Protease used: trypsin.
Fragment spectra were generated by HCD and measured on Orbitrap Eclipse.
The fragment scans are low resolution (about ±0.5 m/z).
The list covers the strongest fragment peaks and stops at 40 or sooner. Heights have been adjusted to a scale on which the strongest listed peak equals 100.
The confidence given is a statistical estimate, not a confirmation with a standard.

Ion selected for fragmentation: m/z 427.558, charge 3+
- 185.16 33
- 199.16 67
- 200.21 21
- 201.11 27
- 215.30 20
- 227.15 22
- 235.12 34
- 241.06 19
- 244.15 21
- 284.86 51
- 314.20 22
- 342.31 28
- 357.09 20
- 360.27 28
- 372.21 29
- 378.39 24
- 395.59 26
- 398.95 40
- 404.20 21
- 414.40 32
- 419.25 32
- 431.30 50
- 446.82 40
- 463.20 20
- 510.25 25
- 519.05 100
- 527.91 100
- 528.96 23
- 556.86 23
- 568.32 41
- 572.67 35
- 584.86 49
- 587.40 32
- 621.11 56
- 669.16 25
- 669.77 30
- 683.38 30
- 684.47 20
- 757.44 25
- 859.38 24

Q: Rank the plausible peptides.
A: LLEELDHAANR
Probability correct: 0.99

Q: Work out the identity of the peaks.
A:
- y3, 360.27
- y4, 431.30
- y5, 568.32
- y5++, 284.86
- y6, 683.38
- y7++, 398.95
- y8++, 463.20
- y9++, 527.91
- b2, 227.15
- b6++, 357.09
- a2, 199.16
- y6++ or y3-H2O, 342.31

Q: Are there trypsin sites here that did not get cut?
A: No missed sites.